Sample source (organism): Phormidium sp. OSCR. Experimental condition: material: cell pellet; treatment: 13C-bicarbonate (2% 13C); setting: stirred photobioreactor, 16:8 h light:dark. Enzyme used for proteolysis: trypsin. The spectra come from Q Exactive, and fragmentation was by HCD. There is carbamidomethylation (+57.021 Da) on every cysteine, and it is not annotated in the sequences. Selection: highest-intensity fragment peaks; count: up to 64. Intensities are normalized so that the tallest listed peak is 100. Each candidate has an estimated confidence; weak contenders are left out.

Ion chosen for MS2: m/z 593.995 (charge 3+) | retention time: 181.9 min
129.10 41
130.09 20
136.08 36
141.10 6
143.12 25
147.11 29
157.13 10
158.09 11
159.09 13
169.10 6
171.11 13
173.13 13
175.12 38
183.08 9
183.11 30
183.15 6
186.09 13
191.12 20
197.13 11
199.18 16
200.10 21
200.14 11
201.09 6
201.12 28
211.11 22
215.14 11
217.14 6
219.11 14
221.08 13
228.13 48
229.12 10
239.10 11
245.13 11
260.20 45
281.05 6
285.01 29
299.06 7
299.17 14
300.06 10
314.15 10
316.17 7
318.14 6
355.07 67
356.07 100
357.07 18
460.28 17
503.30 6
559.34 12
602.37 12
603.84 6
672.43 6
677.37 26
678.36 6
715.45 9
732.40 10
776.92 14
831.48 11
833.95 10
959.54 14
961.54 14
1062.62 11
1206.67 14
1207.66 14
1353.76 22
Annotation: 228.13: b2 | 260.20: y2 | 129.10: y1-H2O | 147.11: y1 | 677.37: y12 2+ | 211.11: b2-NH3 | 130.09: y1-NH3 | 460.28: y4 | 299.17: b3 | 1206.67: y11 | 776.92: y14 2+ | 559.34: y5 | 200.14: a2 | 1062.62: y9 | 732.40: y13-H2O 2+ | 833.95: y15 2+ | 314.15: int NAQ | 603.84: y11 2+ | 672.43: y6
Assignment: INAQFGSFDKLVAELK (0.99)
Molecular formula: C82H130N20O24; Share of listed intensity explained: 32%; Bonds covered: 11 of 15; Precursor neutral mass: 1778.963 Da